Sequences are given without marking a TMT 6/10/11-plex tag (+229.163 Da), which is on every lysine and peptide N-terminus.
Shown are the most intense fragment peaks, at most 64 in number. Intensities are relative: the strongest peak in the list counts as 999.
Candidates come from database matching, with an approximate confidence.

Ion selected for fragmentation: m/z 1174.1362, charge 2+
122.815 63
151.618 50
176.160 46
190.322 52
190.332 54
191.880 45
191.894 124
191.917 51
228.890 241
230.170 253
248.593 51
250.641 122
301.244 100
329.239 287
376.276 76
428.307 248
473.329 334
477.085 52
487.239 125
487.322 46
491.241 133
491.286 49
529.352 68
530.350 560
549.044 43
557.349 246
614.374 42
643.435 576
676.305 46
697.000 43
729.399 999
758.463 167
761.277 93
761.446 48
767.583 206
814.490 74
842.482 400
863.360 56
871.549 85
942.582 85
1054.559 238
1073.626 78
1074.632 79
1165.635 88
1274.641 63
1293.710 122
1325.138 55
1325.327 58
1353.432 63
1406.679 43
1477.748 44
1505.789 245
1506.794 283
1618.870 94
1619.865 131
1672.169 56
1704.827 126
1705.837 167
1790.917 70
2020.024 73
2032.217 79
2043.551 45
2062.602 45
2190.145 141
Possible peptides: {"VVEGDIPDGYMALDIGPK": 0.99}
Mods: only the fixed ones; Formula: C100[13C]8H173N21[15N]2O32S; Cleavages seen: 15 of 17; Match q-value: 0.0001; Protein: Phosphoglycerate kinase (pgk, A0A0E3D3P6); Location: 283-300; Taxon: Lacticaseibacillus rhamnosus; Measured neutral mass: 2346.258 Da; Stretches of unproven order: P7-D8, G9-Y10
Fragment ions: whole tag = 230.170; a1 = 301.244; b1 = 329.239; y1 = 376.276; b2 = 428.307; y2 = 473.329; a3 = 529.352; y3 = 530.350; b3 = 557.349; b4 = 614.374; y4 = 643.435; b5 = 729.399; y5 = 758.463; a6 = 814.490; b6 = 842.482; y6 = 871.549; y7 = 942.582; b8 = 1054.559; y8 = 1073.626; y8 M+1 = 1074.632; b10 = 1274.641; y10 = 1293.710; y12 = 1505.789; y12 M+1 = 1506.794; y13 = 1618.870; y13 M+1 = 1619.865; b14 = 1704.827; b14 M+1 = 1705.837; y15 = 1790.917

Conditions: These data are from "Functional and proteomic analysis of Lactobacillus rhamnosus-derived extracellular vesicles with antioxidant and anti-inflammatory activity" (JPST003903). The sample under study is from Lacticaseibacillus rhamnosus. The study compares the proteomes of naturally secreted extracellular vesicles (EVs) and artificially generated cell-derived vesicles (CDVs) from a water kefir isolate of Lactobacillus rhamnosus. The vesicle types were also compared in antioxidant and anti-inflammatory cell assays. Six samples were TMT 6-plex labelled and pooled into one LC-MS/MS run. Experimental condition: strain: BS-Pro-8 (KCTC 15876BP); material: bacterial vesicles (extracellular vesicles and cell-derived vesicles, pooled); method: TMT 6-plex, nano-LC C18, Orbitrap Exploris 480; tmt channels: extracellular vesicles and cell-derived vesicles. Proteolysis was carried out with trypsin. The method of fragmentation was HCD.